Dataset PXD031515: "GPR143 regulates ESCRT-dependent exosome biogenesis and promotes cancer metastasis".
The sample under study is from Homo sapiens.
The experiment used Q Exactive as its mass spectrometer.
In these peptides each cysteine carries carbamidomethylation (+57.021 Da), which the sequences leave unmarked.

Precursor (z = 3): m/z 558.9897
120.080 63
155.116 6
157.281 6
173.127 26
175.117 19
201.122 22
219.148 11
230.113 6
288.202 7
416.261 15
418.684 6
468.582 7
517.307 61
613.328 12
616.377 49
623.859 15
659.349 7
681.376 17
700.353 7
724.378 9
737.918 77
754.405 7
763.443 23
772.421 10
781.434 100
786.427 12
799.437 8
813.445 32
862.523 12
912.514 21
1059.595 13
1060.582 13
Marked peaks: no assignments
Top hit: no reliable match
Measured neutral mass: 1673.947 Da